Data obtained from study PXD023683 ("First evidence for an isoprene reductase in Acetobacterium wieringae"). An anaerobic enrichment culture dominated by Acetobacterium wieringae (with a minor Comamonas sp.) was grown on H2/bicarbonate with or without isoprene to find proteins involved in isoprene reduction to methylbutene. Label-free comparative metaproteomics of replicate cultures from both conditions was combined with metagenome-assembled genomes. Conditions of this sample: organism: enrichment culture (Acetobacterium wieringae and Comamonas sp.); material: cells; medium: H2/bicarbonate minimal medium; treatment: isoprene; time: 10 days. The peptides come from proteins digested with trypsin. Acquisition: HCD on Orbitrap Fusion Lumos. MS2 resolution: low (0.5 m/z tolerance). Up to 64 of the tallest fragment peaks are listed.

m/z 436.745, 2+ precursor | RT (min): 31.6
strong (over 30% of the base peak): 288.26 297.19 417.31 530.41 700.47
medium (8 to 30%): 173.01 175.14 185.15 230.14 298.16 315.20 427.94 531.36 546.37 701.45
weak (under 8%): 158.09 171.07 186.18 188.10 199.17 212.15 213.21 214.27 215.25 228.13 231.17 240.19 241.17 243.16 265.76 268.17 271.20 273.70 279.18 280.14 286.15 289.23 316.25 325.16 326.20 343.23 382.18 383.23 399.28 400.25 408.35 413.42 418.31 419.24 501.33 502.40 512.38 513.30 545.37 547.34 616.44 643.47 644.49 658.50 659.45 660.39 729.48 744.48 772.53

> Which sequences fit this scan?
GDGLIEIR, firm

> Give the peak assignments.
b2 = 173.01, y1 = 175.14, b3-H2O = 212.15, b3 = 230.14, y4(2+) = 265.76, y2-NH3 = 271.20, y2 = 288.26, a4 = 315.20, b4-H2O = 325.16, b4 = 343.23, y3 = 417.31, y3 isotope = 418.31, parent-H2O(2+) = 427.94, y4-NH3 = 513.30, y4 = 530.41, y4 isotope = 531.36, y5 = 643.47, y5 isotope = 644.49, y6 = 700.47, y6 isotope = 701.45